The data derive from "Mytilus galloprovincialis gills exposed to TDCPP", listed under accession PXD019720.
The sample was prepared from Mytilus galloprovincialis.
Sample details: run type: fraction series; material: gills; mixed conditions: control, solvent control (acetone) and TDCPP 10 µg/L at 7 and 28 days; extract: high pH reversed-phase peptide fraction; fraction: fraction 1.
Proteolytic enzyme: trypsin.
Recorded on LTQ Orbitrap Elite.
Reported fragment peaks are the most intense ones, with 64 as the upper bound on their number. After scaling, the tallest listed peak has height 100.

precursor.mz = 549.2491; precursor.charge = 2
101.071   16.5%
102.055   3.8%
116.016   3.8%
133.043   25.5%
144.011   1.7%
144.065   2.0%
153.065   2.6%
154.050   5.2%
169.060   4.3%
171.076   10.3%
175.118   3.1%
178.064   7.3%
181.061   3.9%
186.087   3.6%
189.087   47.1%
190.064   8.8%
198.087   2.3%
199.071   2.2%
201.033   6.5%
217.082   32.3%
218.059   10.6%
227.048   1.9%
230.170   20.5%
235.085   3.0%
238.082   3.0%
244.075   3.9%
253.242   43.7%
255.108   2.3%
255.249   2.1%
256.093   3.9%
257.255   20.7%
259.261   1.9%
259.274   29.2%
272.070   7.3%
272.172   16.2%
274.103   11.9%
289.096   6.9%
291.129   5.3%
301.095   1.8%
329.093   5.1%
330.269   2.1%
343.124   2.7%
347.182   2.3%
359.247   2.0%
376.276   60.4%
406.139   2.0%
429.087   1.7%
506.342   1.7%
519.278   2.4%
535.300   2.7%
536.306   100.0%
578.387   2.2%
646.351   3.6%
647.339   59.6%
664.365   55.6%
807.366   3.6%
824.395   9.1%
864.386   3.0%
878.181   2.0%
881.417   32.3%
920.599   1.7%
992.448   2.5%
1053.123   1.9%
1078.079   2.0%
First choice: SEGC[+57.0215]QC[+57.0215]K[+229.1629]
ID confidence: 99%
Mods: carbamidomethylation on C4, carbamidomethylation on C6 and a TMT 6/10/11-plex tag on K7; Calculated monoisotopic mass: 1096.4844 Da; Observed mass: 1096.484 Da; Order not fixed by the main ion series: S1-E2
Identified fragments:
* 101.071 = imm Q
* 102.055 = imm E
* 133.043 = imm C(cam)
* 189.087 = a2
* 190.064 = internal GC[+57.0215]-CO
* 199.071 = b2-H2O
* 217.082 = b2
* 218.059 = internal GC[+57.0215]
* 230.170 = whole tag
* 256.093 = b3-H2O
* 274.103 = b3
* 289.096 = internal C[+57.0215]Q
* 359.247 = y1-NH3
* 376.276 = y1
* 519.278 = y2-NH3
* 536.306 = y2
* 646.351 = y3-H2O
* 647.339 = y3-NH3
* 664.365 = y3
* 807.366 = y4-NH3
* 824.395 = y4
* 864.386 = y5-NH3
* 881.417 = y5
* 992.448 = y6-H2O